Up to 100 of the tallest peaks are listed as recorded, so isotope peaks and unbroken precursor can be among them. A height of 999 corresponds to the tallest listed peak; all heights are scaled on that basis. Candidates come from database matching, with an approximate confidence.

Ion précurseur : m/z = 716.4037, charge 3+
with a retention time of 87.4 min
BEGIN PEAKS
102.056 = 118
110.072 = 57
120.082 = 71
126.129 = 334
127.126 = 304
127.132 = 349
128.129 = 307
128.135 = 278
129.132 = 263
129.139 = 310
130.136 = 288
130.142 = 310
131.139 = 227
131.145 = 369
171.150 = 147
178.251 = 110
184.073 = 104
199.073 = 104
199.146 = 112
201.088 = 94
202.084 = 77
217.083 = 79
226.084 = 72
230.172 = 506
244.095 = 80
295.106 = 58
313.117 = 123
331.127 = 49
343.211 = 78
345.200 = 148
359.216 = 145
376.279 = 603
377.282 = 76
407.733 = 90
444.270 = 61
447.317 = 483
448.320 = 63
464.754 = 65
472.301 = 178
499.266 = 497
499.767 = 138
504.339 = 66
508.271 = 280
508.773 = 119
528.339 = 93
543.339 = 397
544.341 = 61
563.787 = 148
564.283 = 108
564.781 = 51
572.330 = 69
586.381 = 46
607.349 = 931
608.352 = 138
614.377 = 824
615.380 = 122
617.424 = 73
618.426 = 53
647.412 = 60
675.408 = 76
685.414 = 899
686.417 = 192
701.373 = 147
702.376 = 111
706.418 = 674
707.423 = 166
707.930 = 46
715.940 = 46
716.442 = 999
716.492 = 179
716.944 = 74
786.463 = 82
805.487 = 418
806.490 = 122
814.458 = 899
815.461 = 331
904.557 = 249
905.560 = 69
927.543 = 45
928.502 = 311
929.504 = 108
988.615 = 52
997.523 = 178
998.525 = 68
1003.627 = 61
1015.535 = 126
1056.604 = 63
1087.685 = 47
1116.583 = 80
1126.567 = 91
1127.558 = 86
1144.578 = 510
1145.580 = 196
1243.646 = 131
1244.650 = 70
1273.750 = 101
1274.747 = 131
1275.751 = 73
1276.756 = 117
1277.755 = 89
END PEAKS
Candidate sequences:
1. [+229.1629]-EIAAAENSEVVVVC[+57.0215]AK[+229.1629] (prob. 99%)
Mods: a TMT 6/10/11-plex tag on the N-terminus, carbamidomethylation on C14 and a TMT 6/10/11-plex tag on K16
Formula: C87[13C]8H161N21[15N]2O30S
Error: +8.5 ppm
Matched intensity: 76%
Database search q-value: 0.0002
Organism: Desulfitobacterium hafniense
Labelled peaks:
- 102.06: Imm-E
- 126.13: reporter
- 127.13: reporter
- 127.13: reporter
- 128.13: reporter
- 128.14: reporter
- 129.13: reporter
- 129.14: reporter
- 130.14: reporter
- 130.14: reporter
- 131.14: reporter
- 131.15: reporter
- 171.15: internal-VV-CO
- 184.07: internal-NS-H2O
- 199.07: internal-SE-H2O
- 199.15: internal-VV
- 201.09: internal-AE
- 202.08: internal-NS
- 217.08: internal-SE
- 226.08: internal-EN-H2O
- 230.17: cleaved tag
- 244.10: internal-EN
- 313.12: internal-ENS-H2O
- 331.13: internal-ENS
- 345.20: y4-NH3++
- 359.22: b1
- 376.28: y1
- 377.28: y1 13C
- 444.27: y6-NH3++
- 447.32: y2
- 448.32: y2 13C
- 472.30: b2
- 543.34: b3
- 544.34: b3 13C
- 586.38: a4
- 607.35: y3
- 608.35: y3 13C
- 614.38: b4
- 615.38: b4 13C
- 685.41: b5
- 686.42: b5 13C
- 706.42: y4
- 707.42: y4 13C
- 786.46: a6
- 805.49: y5
- 806.49: y5 13C
- 814.46: b6
- 815.46: b6 13C
- 904.56: y6
- 905.56: y6 13C
- 928.50: b7
- 929.50: b7 13C
- 997.52: b8-H2O
- 998.53: b8-H2O 13C
- 1003.63: y7
- 1015.54: b8
- 1116.58: a9
- 1126.57: b9-H2O
- 1144.58: b9
- 1145.58: b9 13C
- 1243.65: b10
- 1244.65: b10 13C

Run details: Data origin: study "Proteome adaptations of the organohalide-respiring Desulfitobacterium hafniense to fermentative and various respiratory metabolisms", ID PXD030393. The sample analysed here came from Desulfitobacterium hafniense DCB-2. Sample conditions: strain: DCB-2; material: cells; extract: OFF-Gel peptide fraction; fraction: 01. The proteins underwent trypsin digestion. Precursors were fragmented using HCD; instrument: Orbitrap Fusion Lumos.